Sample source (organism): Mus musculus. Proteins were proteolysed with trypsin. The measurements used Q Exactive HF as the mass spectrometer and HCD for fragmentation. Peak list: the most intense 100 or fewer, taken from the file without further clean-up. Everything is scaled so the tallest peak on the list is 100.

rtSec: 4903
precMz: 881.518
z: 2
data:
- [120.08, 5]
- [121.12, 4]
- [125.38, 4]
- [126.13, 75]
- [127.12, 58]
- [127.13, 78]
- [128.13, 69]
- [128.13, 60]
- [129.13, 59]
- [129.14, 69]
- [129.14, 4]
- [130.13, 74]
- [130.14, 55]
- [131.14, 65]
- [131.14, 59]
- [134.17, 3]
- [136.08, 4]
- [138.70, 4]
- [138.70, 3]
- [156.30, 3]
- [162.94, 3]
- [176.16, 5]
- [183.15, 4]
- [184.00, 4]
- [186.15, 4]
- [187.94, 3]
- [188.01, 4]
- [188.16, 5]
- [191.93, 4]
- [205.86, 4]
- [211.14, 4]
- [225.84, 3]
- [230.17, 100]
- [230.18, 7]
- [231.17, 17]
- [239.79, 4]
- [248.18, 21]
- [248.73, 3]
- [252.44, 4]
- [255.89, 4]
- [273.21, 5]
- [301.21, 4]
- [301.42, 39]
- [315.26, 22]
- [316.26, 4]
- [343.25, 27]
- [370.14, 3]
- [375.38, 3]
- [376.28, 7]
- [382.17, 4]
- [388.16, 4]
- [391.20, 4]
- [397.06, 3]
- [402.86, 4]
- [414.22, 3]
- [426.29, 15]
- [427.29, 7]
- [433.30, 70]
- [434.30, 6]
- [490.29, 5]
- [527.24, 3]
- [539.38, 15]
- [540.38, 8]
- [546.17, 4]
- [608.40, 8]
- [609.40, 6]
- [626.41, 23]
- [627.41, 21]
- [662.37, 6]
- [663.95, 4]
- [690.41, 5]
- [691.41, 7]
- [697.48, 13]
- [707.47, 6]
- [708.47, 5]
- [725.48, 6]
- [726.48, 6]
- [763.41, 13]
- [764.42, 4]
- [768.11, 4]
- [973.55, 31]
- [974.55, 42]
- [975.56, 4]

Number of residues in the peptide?
Residues: 12.

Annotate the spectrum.
mz,ion
376.28,y(1) +K[TMT6plex]
433.30,y(2) +G
662.37,y(4) +ND
763.41,y(5) +T
973.55,y(7) +PL
343.25,b(1) +[TMT6plex]-L
490.29,b(2) +M[Oxidation]
690.41,b(4) +LS
426.29,b(2)-CH4SO
539.38,b(3)-CH4SO
626.41,b(4)-CH4SO
725.48,b(5)-CH4SO
315.26,a(1)
230.17,cleaved tag
126.13,reporter
127.12,reporter
127.13,reporter
128.13,reporter
128.13,reporter
129.13,reporter
129.14,reporter
129.14,reporter
130.13,reporter
130.14,reporter
131.14,reporter
131.14,reporter
231.17,cleaved tag isotope
316.26,a(1) isotope
427.29,b(2)-CH4SO isotope
434.30,y(2) isotope
540.38,b(3)-CH4SO isotope
764.42,y(5) isotope

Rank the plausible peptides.
[TMT6plex]-LM[Oxidation]LSVPLTNDGK[TMT6plex]
Reliability: 0.99

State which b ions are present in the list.
b1, b2 and b4.